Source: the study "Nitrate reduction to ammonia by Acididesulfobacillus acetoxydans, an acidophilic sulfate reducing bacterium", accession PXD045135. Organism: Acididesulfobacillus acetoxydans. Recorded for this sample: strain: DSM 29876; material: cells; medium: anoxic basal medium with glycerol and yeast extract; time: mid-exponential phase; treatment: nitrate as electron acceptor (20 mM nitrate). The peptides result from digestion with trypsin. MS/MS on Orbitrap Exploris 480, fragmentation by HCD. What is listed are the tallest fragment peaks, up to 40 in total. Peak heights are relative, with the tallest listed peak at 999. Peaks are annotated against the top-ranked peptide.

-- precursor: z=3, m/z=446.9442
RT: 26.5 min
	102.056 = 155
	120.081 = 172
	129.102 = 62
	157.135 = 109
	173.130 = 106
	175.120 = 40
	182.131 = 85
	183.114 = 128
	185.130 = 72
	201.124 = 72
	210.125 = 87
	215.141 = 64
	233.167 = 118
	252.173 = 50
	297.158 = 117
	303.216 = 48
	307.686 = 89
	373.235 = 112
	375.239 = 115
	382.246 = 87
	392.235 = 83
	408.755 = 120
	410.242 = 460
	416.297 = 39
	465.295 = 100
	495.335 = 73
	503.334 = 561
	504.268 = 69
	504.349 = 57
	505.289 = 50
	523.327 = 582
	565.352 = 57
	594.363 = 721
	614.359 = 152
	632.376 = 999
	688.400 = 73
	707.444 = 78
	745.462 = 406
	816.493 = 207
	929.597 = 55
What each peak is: {"y(2)+ +RK": 303.216, "y(3)+ +I": 416.297, "y(4)+ +S": 503.334, "y(4)++": 252.173, "y(5)+ +E": 632.376, "y(6)+ +L": 745.462, "y(6)++": 373.235, "y(7)+ +A": 816.493, "y(7)++": 408.755, "y(8)++ +L": 465.295, "b(3)+ +QVS(-18.01)": 297.158, "b(4)+ +L": 410.242, "b(5)+ +L": 523.327, "b(6)+ +A": 594.363, "b(7)+ +L": 707.444, "y(1)-H2O+": 129.102, "y(5)-H2O+": 614.359, "y(5)-H2O++": 307.686, "b(2)-H2O+": 210.125, "b(4)-H2O+": 392.235, "a(4)+": 382.246, "a(5)+": 495.335, "int LA-CO": 157.135, "int SI-CO": 173.130, "int S(-18.01)L": 183.114, "int LA": 185.130, "int SI": 201.124, "imm(E)": 102.056}
Leading candidate: QVS(-18.01)LLALESIRK
Reliability: toss-up, 60%
Alternatives: none in contention
Precursor neutral mass: 1337.811 Da